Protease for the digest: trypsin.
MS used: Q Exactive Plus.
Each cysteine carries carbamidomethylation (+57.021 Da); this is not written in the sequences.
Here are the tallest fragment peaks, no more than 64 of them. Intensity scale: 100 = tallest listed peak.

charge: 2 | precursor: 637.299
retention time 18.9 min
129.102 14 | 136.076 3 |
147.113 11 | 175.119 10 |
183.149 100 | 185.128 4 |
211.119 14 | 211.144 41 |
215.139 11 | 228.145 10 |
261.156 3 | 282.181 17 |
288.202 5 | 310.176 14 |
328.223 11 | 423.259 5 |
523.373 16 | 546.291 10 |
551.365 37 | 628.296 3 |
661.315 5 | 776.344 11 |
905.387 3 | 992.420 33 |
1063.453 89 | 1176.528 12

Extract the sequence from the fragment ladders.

For the precursor at m/z 637.299 in charge state 2+, the neutral mass is 1272.583 Da.

y fragments, read from the C-terminus, starting with one water and one proton (19.018):
y1 175.119: +156.101 = R
y2 288.202: +113.083 = L/I
y4 546.291: +258.089 = tentatively E + E
y5 661.315: +115.024 = D
y6 776.344: +115.029 = D
y7 905.387: +129.043 = E
y8 992.420: +87.033 = S
y9 1063.453: +71.033 = A
y10 1176.528: +113.075 = L/I
Beyond the last y ion, up to the whole peptide (MH+): 97.06 = P

b ladder as read from the N-terminus, with a proton (1.007) as the base:
b2 211.144: +210.137 = tentatively L/I + P, order unknown
b3 282.181: +71.037 = A

Result: PLASEDD{258.089}LR, incomplete where a mass is shown. L stands for leucine or isoleucine, which have the same mass.

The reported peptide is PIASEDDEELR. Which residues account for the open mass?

258.089 = EE (calculated 258.085)
Total: 1272.583 Da calculated, 1272.583 Da from the precursor.

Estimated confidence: 99%
Marked peaks:
183.149  a2+
1063.453  y9+
211.144  b2+
992.420  y8+
282.181  b3+
1176.528  y10+
776.344  y6+
546.291  y4+
175.119  y1+
288.202  y2+
661.315  y5+
185.128  IA internal
905.387  y7+
628.296  precursor-H2O++